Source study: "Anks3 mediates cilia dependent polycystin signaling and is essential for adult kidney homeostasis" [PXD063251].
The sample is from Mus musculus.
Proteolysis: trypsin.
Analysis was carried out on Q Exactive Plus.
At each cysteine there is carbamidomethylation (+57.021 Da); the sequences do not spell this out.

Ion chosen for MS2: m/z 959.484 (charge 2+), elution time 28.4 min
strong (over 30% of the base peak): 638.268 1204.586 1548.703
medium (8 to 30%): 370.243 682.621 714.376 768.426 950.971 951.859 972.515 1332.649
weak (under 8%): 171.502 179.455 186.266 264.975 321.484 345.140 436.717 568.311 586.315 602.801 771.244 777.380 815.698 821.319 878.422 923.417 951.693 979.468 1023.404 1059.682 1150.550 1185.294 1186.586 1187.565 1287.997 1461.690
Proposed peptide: KAAVSEQPQTTGGSQATTR, strong, 90%
Formula: C77H132N26O31
Calculated monoisotopic mass: 1916.9552 Da
Explained intensity: 57%
Bond coverage: 7 of 18
Organism: Mus musculus
Order taken from the database: K1-V4, P8-Q9, G12-R19
Marked peaks:
- y12, 1204.586
- y15, 1548.703
- b7, 714.376
- y13, 1332.649
- p-NH3 2+, 950.971
- b4, 370.243
- y14, 1461.690
- b6, 586.315
- y10, 979.468
- y12-H2O, 1186.586
- y9, 878.422
- y12 2+, 602.801
- y12-NH3, 1187.565
- int. SEQ, 345.140
- y8, 777.380
- b6-H2O, 568.311